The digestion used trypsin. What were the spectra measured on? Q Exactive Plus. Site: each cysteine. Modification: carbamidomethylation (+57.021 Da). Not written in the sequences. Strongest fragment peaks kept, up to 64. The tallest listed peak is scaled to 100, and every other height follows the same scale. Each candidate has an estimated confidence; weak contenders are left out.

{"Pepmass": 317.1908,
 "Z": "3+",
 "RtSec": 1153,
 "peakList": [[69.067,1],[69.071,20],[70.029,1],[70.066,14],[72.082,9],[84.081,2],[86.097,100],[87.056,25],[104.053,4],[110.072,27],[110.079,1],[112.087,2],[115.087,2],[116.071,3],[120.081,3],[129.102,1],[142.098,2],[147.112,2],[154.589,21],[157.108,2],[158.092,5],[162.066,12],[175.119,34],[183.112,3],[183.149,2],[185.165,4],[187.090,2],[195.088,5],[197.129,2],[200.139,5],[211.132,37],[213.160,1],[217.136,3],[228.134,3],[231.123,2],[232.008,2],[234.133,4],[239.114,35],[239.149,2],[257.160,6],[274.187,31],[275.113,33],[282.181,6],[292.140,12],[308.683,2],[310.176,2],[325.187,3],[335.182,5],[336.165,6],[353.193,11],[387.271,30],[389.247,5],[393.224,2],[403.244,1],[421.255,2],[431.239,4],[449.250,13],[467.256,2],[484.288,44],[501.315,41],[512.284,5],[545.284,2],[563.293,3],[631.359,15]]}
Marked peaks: 175.12 -> y1, 274.19 -> y2, 387.27 -> y3, 501.32 -> y4, 239.11 -> b2, 336.17 -> b3, 449.25 -> b4, 563.29 -> b5, 157.11 -> y1-H2O, 158.09 -> y1-NH3, 257.16 -> y2-NH3, 484.29 -> y4-NH3, 431.24 -> b4-H2O, 545.28 -> b5-H2O, 421.26 -> a4, 185.17 -> int(LV-CO), 200.14 -> int(IN-CO), 213.16 -> int(LV), 228.13 -> int(IN), 325.19 -> int(PIN), 70.07 -> Imm-P, 72.08 -> Imm-V, 86.10 -> Imm-L/I, 87.06 -> Imm-N, 110.07 -> Imm-H, 112.09 -> Imm-R-NH3
Rank 1: HTPINLVR (prob. 99%)
Modifications: none
Chemical formula: C42H72N14O11
Monoisotopic mass: 948.5505 Da
Share of listed intensity explained: 65%
Bonds covered: 6 of 7
Observed mass: 948.551 Da